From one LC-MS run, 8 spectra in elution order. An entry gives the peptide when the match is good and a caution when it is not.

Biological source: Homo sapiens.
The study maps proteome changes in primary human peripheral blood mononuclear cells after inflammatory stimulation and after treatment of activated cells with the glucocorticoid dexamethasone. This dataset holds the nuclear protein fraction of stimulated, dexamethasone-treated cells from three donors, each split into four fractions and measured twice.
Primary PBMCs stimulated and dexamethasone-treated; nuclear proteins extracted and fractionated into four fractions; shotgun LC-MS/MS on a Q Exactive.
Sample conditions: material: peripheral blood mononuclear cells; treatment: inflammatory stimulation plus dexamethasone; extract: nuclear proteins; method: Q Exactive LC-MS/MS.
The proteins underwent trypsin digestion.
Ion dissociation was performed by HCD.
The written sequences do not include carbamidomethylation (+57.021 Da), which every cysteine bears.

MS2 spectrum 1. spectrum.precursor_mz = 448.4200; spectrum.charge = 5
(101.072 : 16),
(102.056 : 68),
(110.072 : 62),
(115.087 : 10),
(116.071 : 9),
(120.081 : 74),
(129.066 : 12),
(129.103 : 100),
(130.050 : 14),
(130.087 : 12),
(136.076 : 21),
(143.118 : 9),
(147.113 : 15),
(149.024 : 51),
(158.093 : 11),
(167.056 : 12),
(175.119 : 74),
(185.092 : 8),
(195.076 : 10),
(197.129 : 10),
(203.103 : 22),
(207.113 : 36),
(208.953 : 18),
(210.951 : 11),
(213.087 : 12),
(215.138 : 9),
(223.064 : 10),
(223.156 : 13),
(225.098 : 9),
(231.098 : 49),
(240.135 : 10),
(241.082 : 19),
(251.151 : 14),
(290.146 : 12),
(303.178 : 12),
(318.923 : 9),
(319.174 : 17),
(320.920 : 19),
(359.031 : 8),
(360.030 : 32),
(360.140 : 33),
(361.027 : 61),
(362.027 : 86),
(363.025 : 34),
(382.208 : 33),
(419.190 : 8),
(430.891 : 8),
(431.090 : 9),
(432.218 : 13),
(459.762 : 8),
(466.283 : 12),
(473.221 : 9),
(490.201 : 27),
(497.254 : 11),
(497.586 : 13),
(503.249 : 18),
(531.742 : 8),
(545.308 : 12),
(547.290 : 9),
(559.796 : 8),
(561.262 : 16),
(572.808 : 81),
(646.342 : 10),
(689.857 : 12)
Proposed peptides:
1. TEELEEESFPERSKKEDR 90%
Mods: none; Theoretical neutral mass: 2237.0448 Da; Precursor neutral mass: 2237.064 Da; Order not fixed by the main ion series: T1-E2, P10-E11, R12-K14
Explained peaks:
ion	m/z
y9^2+	572.808
y1	175.119
imm. F	120.081
imm. E	102.056
b2	231.098
y9^3+	382.208
b3	360.140
a2	203.103
y2	290.146
y11^2+	689.857
b2-H2O	213.087
y1-NH3	158.093
y10^2+	646.342
b4	473.221
y4	547.290
y7^2+	459.762
y3	419.190

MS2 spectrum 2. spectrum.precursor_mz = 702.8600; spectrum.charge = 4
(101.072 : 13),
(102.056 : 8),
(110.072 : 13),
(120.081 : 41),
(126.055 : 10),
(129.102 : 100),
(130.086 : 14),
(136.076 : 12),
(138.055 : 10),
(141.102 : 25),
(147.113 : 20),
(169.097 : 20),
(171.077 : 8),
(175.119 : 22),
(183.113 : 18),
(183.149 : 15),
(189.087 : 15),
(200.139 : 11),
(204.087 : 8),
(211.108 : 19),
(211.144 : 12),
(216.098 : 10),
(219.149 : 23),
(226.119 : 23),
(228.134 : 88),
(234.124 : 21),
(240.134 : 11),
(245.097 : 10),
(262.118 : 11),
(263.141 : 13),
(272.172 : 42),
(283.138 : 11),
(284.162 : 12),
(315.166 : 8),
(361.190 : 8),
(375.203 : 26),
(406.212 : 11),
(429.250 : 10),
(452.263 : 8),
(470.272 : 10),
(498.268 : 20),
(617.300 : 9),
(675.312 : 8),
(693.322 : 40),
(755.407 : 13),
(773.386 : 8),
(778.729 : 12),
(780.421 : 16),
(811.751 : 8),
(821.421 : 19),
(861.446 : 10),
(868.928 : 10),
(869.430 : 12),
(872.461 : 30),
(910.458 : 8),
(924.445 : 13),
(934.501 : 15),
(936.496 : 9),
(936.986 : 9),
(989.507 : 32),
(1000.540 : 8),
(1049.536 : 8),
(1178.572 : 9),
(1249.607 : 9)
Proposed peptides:
1. INFVGGN[Deamidated]KLQSTGNKAEDIKGTECVK 75%
2. INFVGGNKLQ[Deamidated]STGNKAEDIKGTECVK 10%
Precursor neutral mass: 2807.411 Da
Explained peaks (top candidate):
ion	m/z
y1-H2O	129.102
b2	228.134
imm. F	120.081
y6	693.322
y18^2+	989.507
b3	375.203
y1	147.113
y7	821.421
b2-NH3	211.108
b15^2+	780.421
y8	934.501
y1-NH3	130.086
imm. Q	101.072
y17-NH3^2+	924.445
y16^2+ iso1	869.430
y3	406.212
a2	200.139
y16^2+	868.928
y11	1249.607
y10	1178.572
imm. E	102.056
int(NFV)	361.190
y9	1049.536
y6-H2O	675.312

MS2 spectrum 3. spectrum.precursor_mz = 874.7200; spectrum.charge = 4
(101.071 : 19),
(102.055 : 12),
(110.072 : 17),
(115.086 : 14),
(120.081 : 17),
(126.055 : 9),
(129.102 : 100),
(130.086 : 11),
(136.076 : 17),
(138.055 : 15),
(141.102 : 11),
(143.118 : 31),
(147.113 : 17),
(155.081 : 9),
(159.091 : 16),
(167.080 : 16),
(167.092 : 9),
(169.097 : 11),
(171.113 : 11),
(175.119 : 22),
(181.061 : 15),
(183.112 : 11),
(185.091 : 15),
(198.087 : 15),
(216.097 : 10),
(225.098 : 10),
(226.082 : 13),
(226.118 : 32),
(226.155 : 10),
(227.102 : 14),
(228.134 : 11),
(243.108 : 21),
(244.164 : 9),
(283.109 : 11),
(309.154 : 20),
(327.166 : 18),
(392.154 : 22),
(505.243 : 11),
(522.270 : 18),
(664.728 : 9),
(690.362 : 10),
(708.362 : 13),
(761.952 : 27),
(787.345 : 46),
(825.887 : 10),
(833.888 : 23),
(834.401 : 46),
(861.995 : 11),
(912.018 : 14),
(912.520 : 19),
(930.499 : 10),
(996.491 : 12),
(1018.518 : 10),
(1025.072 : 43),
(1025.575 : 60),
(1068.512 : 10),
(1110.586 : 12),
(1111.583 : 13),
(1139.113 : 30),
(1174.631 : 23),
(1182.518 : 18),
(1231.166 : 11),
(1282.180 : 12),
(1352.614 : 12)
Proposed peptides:
1. QNPSLPAPQTLAGGNPETAQPHAGTLPRPRPVPK at M+1 85%
Mods: none; Theoretical neutral mass: 3493.8542 Da; Precursor neutral mass: 3494.851 Da (M+1 peak); Order not fixed by the main ion series: Q1-N2, P3-A7, P8-T10, G14-N15, P16-E17, T18-Q20, P21-V32
Explained peaks:
ion	m/z
y1-H2O	129.102
y19^2+ iso1	1025.575
y19^2+	1025.072
y22^2+	1139.113
y14^2+	761.952
y23^2+	1174.631
b2	243.108
int(PQT-H2O)	309.154
a1	101.071
y17^2+ iso1	912.520
b5-H2O	522.270
int(PQT)	327.166
y1	147.113
imm. H	110.072
y17^2+	912.018
b7	708.362
b2-NH3	226.082
imm. E	102.055
y21^2+	1110.586
y24^2+	1231.166
y1-NH3	130.086
b2-H2O	225.098
y2-H2O	226.155
b7-H2O	690.362
y2	244.164

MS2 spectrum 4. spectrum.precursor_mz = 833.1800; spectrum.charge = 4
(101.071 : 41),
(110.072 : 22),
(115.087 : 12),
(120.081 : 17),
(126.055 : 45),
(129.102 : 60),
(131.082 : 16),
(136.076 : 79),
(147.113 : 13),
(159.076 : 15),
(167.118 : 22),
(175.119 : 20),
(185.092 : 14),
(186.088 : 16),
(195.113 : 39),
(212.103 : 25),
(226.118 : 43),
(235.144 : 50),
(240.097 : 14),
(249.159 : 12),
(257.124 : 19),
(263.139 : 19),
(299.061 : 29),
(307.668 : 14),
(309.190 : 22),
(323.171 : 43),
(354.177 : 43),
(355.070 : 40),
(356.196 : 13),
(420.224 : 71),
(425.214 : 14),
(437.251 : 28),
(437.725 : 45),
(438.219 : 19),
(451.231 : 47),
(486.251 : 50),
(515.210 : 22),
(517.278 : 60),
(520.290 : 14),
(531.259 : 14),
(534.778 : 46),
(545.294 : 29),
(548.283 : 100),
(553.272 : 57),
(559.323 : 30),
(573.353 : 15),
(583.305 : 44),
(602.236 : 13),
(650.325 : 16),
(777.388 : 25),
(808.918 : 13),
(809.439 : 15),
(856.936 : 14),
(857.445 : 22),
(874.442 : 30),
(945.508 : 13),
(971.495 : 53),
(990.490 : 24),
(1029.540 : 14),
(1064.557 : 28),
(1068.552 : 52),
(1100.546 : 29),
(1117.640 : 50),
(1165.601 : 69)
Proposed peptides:
1. APQQQPPPQQPPPPQPPPQQPPPPPSYSPAR at M+1 90%
Mods: none; Theoretical neutral mass: 3327.6789 Da; Precursor neutral mass: 3328.691 Da (M+1 peak); Order not fixed by the main ion series: A1-Q4, P7-Q10, P11-Q15, P16-Q20, P25-A30
Explained peaks:
ion	m/z
int(PPPQQ)	548.283
imm. Y	136.076
int(QPPP)	420.224
y11	1165.601
int(PPPPQ)	517.278
b5	553.272
y9	971.495
y10	1068.552
y9^2+	486.251
int(QQPP)	451.231
y10^2+	534.778
y8^2+	437.725
y11^2+	583.305
int(QPP)	323.171
int(PQQ)	354.177
imm. Q	101.071
y8	874.442
b10	1100.546
y7	777.388
y16^2+ iso1	857.445
y1	175.119
b6	650.325
y16^2+	856.936
b4	425.214

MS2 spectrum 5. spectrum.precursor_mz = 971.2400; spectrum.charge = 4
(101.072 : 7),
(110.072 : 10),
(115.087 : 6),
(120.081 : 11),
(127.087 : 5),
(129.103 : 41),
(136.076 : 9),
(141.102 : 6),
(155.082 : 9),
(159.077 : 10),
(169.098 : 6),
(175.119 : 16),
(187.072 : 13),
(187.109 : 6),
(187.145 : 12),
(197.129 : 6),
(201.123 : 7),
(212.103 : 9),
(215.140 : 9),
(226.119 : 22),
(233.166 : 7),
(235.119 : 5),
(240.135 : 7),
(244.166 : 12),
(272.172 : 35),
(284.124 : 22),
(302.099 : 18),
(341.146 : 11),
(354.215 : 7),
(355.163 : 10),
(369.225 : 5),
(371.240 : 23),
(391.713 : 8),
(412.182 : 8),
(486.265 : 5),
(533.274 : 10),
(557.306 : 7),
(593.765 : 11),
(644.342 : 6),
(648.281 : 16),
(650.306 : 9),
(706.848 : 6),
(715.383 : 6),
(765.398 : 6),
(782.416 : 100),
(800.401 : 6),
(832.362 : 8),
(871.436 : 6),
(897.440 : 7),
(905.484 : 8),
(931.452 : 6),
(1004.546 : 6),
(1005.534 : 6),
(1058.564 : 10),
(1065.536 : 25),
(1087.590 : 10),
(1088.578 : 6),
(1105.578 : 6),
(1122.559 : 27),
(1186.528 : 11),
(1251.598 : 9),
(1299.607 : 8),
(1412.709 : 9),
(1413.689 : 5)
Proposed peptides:
1. SSDKTEPSPGEAILPQKPSPN[Deamidated]VGVTLEGPADPQADVPR 55%
2. SSDKTEPSPGEAILPQ[Deamidated]KPSPNVGVTLEGPADPQADVPR 30%
Precursor neutral mass: 3880.931 Da
Explained peaks (top candidate):
ion	m/z
y7	782.416
y2	272.172
y11	1122.559
y10	1065.536
y3	371.240
int(PGE)	284.124
int(PQ)	226.119
b6	648.281
y1	175.119
int(GE)	187.072
int(TL-CO)	187.145
b12	1186.528
b12^2+	593.765
int(DPQ)	341.146
int(PGEA)	355.163
int(GE-CO)	159.077
y10^2+	533.274
y12	1251.598
b14	1412.709
b13^2+	650.306
int(TL)	215.140
int(PG)	155.082
b8	832.362
b13	1299.607
int(ADPQ)	412.182
y7^2+	391.713
imm. Q	101.072
y3-NH3	354.215
y8	897.440
int(VT)	201.123
y5	557.306
int(VP)	197.129
int(PA)	169.098
y7-NH3	765.398
int(PA-CO)	141.102
b14^2+	706.848
y4-NH3^2+	235.119
int(PG-CO)	127.087
y4	486.265

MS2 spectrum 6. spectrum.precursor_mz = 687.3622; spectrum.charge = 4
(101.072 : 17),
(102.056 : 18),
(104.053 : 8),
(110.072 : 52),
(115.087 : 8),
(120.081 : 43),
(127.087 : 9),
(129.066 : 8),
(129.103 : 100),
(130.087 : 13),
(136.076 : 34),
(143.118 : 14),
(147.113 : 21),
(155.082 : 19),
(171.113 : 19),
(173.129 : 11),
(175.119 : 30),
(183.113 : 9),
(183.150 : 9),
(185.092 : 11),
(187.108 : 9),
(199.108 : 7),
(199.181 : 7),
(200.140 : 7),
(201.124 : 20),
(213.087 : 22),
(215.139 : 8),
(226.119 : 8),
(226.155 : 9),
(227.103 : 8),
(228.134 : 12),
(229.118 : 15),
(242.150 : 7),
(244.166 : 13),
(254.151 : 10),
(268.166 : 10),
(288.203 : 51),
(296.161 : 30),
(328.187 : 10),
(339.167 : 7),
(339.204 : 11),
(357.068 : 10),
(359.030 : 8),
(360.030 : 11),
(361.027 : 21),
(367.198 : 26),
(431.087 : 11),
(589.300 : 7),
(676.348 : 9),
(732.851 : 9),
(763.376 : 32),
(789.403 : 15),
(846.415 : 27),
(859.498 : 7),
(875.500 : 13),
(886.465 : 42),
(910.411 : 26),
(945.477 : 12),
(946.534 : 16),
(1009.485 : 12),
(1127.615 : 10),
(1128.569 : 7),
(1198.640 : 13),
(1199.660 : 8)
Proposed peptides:
1. IGIPGVKM[Oxidation]EGGGAEVHAQLPSLEGDLR 90%
Mods: oxidation on M8; Theoretical neutral mass: 2745.4120 Da; Precursor neutral mass: 2745.420 Da; Order not fixed by the main ion series: I1-G2, I3-H16, Q18-L19, S21-L22, E23-D25
Explained peaks:
ion	m/z
imm. H	110.072
y2	288.203
y8	886.465
y1	175.119
b2	171.113
imm. E	102.056
imm. Q	101.072
y7	789.403
a2	143.118
y11	1198.640
int(QLP)	339.204
int(GIP)	268.166
y10	1127.615
int(PGV)	254.151
imm. M	104.053
y5	589.300

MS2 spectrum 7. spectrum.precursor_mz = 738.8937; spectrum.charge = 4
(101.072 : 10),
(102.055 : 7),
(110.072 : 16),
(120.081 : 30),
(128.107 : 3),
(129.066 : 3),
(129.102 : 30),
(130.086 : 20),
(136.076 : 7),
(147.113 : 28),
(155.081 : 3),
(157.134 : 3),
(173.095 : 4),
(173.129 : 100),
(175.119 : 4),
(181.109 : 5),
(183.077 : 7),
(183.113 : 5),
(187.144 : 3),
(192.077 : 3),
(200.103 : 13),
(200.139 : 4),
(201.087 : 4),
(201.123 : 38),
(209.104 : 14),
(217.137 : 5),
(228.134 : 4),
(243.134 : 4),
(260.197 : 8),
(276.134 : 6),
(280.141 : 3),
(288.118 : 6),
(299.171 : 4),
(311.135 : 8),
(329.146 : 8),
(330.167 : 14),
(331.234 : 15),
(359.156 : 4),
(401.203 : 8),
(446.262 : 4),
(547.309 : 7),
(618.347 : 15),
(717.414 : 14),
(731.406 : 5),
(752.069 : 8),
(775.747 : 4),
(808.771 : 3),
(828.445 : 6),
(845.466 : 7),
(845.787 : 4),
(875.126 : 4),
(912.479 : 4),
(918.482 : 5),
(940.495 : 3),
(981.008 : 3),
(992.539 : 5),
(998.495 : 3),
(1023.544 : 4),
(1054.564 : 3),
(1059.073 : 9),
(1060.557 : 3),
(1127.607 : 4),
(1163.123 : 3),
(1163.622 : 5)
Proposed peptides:
1. SLEAQVAHADQQLRDLGKFQVATDALK 99%
Mods: none; Theoretical neutral mass: 2951.5465 Da; Precursor neutral mass: 2951.546 Da; Order not fixed by the main ion series: S1-L2, D10-K18
Explained peaks:
ion	m/z
a2	173.129
b2	201.123
y1-H2O	129.102
imm. F	120.081
y1	147.113
y1-NH3	130.086
imm. H	110.072
y6	618.347
y3	331.234
int(AH)	209.104
b3	330.167
y7	717.414
int(AQ)	200.103
imm. Q	101.072
y19^2+	1059.073
y2	260.197
int(EAQ)	329.146
int(EAQ-H2O)	311.135
y20^3+	752.069
b4	401.203
y5	547.309
imm. E	102.055
int(EA-H2O)	183.077
y8	845.466
int(ATD)	288.118
y8-NH3	828.445
int(FQ)	276.134
b2-H2O	183.113
y9	992.539
y21^2+ iso1	1163.622
int(AH-CO)	181.109
int(AQV)	299.171
int(ATDA)	359.156
y18^2+	1023.544
int(LE)	243.134
int(QV-CO)	200.139
y20^2+	1127.607
y4	446.262
int(QV)	228.134
y21^3+	775.747
int(EA)	201.087
b18^2+	981.008
int(AHA)	280.141
y22^3+	808.771
y21^2+	1163.123

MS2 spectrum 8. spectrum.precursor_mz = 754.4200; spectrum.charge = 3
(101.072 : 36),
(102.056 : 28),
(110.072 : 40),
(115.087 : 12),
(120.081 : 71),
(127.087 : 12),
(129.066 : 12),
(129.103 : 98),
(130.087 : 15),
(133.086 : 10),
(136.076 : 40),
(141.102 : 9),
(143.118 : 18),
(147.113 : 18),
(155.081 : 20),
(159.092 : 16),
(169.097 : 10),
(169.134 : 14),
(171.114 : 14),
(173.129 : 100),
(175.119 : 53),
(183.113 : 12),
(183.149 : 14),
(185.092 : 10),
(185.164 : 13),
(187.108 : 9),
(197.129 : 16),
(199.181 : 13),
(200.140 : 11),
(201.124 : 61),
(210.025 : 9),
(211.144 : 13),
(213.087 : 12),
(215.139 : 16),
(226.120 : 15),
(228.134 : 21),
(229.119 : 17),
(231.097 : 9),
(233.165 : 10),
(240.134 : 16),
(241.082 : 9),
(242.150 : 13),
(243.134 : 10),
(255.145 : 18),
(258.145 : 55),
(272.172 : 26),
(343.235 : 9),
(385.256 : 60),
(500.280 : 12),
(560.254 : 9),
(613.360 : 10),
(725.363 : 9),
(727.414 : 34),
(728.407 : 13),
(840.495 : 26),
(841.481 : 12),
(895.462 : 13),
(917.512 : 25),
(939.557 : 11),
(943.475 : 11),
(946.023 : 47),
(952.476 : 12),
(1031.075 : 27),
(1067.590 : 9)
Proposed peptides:
1. SLGLGPGERVEVQVLNIDIPR 90%
Mods: none; Theoretical neutral mass: 2260.2539 Da; Precursor neutral mass: 2260.238 Da; Order not fixed by the main ion series: S1-L2, P6-Q13, N16-I17
Explained peaks:
ion	m/z
a2	173.129
b2	201.124
y3	385.256
b3	258.145
y1	175.119
y17^2+	946.023
imm. Q	101.072
y6	727.414
imm. E	102.056
y19^2+	1031.075
y2	272.172
y7	840.495
y16^2+	917.512
int(VQ)	228.134
int(GP)	155.081
y2-NH3	255.145
int(LG-CO)	143.118
int(VE)	229.119
b3-H2O	240.134
int(IP-CO)	183.149
int(LG)	171.114
int(IP)	211.144
y4	500.280
int(GP-CO)	127.087
b2-H2O	183.113
y8	939.557
int(VQ-CO)	200.140